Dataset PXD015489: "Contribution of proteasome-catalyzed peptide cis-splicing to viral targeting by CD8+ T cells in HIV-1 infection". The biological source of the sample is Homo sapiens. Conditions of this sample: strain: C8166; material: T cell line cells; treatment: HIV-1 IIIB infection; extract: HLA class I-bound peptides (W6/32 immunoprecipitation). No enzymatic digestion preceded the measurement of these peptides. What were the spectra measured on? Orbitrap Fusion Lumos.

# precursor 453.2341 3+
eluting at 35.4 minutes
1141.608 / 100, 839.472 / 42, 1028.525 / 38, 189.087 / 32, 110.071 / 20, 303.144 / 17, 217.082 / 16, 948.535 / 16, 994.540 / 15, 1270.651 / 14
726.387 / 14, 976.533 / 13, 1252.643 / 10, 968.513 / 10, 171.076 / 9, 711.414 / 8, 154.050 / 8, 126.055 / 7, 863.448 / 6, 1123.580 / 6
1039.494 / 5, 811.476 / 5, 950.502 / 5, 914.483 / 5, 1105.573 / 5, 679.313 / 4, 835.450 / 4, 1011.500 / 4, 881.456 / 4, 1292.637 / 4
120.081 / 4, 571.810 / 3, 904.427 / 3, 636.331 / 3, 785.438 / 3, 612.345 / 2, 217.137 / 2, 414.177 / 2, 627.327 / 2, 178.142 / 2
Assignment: SEINERVVQHF [high]
Modified residues: none | Formula: C59H92N18O19 | Monoisotopic mass: 1356.6786 Da | Error: +1.4 ppm | Share of listed intensity explained: 56% | Backbone bonds with an ion: 6 of 10 | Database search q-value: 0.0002 | Organism: Homo sapiens | Observed mass: 1356.680 Da | Residues whose order the peaks leave open: R6-Q9, H10-F11
Annotation: y9 = 1141.61, y8 = 1028.53, a2 = 189.09, immonium H = 110.07, y2 = 303.14, b2 = 217.08, y10 = 1270.65, y10-H2O = 1252.64, y7 = 914.48, y8-NH3 = 1011.50, immonium F = 120.08, y6 = 785.44, y3-NH3 = 414.18